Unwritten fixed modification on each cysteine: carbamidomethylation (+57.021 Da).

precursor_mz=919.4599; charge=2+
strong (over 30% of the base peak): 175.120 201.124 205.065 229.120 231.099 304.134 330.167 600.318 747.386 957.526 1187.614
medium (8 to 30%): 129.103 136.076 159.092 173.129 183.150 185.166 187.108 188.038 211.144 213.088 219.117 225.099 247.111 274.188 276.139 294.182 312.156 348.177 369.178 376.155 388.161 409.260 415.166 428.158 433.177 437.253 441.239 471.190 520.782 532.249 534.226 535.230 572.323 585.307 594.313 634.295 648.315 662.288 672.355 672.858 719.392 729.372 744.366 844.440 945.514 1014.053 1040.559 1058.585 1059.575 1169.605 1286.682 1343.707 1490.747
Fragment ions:
* 136.08 = Y immonium
* 183.15 = int(PL-CO)
* 185.17 = a(2)
* 187.11 = int(VS)
* 201.12 = int(EV-CO)
* 205.07 = int(GM[+15.9949])
* 211.14 = int(PL)
* 219.12 = int(M[+15.9949]V-CO)
* 225.10 = int(SH)
* 229.12 = int(EV)
* 231.10 = y(2)-H2O
* 247.11 = int(M[+15.9949]V)
* 304.13 = int(VGM[+15.9949])
* 330.17 = y(3)-H2O
* 348.18 = y(3)
* 376.16 = int(M[+15.9949]VE)
* 388.16 = int(SHY)
* 409.26 = a(4)
* 433.18 = int(EVGM[+15.9949])
* 437.25 = b(4)
* 441.24 = int(PLTE)
* 520.78 = b(9)-H2O++
* 534.23 = y(5)-H2O
* 535.23 = int(SHYF)
* 572.32 = a(5)
* 585.31 = b(10)-H2O++
* 594.31 = b(10)++
* 600.32 = b(5)
* 672.36 = b(12)++
* 672.86 = b(12)++ M+1
* 719.39 = a(6)
* 729.37 = b(6)-H2O
* 747.39 = b(6)
* 844.44 = b(7)
* 957.53 = b(8)
* 1040.56 = b(9)-H2O
* 1058.59 = b(9)
* 1169.61 = b(10)-H2O
* 1187.61 = b(10)
* 1286.68 = b(11)
* 1343.71 = b(12)
* 1490.75 = b(13)
Match: IVSHYFPLTEVGM[+15.9949]VET
Confidence in the match: confident, 99%
PTMs: oxidation on M13
Error: +4.6 ppm
Backbone bonds with an ion: 10 of 15
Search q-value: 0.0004
Protein: Gap junction alpha-8 protein (GJA8, P48165)
Residues: 274-289
Protein's organism: Homo sapiens
Peptide ends: one end was not made by the enzyme
Order taken from the database: I1-H4, V14-T16

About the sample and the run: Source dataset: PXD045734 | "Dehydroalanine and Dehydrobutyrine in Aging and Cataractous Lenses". The biological material was derived from Homo sapiens. The peptides result from digestion with trypsin. Instrument: Q Exactive (fragmentation by HCD).